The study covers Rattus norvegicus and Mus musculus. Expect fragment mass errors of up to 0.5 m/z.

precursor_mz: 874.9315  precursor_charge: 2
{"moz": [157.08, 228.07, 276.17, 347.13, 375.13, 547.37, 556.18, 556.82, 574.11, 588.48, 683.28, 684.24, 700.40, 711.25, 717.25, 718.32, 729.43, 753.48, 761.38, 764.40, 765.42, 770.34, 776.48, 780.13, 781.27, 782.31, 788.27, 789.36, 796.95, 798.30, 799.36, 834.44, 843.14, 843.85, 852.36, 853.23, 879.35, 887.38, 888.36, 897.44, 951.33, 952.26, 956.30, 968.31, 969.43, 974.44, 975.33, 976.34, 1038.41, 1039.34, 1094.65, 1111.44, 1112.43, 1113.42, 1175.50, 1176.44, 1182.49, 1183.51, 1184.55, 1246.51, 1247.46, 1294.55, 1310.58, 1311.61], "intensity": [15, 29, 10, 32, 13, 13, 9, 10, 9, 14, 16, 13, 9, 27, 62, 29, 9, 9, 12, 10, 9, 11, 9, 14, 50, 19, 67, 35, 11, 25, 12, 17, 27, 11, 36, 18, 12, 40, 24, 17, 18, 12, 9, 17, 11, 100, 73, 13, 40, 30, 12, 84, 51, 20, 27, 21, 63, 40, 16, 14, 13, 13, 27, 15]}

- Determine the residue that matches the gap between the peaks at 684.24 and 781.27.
  A residue mass of 97.05, that of proline (P), matches the observed gap of 97.03.

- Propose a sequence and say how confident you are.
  {"GVAFQAHSVAPGSFM[Oxidation]AR": 0.99}

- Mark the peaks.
  684.24 [y6] | 781.27 [y7] | 852.36 [y8] | 951.33 [y9] | 1038.41 [y10] | 1175.50 [y11] | 588.48 [y11²⁺] | 1246.51 [y12] | 761.38 [y14²⁺] | 796.95 [y15²⁺] | 157.08 [b2] | 228.07 [b3] | 375.13 [b4] | 574.11 [b6] | 711.25 [b7] | 798.30 [b8] | 897.44 [b9] | 968.31 [b10] | 556.18 [b6-H2O] | 879.35 [b9-H2O] | 347.13 [a4] | 683.28 [a7] | 770.34 [a8] | 782.31 [y7 iso1] | 799.36 [b8 iso1] | 853.23 [y8 iso1] | 952.26 [y9 iso1] | 969.43 [b10 iso1] | 1039.34 [y10 iso1] | 1176.44 [y11 iso1] | 1247.46 [y12 iso1]

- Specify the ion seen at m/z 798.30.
  m/z 798.30 corresponds to b8, i.e. the first 8 residues (GVAFQAHS), charge 1+.

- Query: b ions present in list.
  b2, b3, b4, b6, b7, b8, b9 and b10.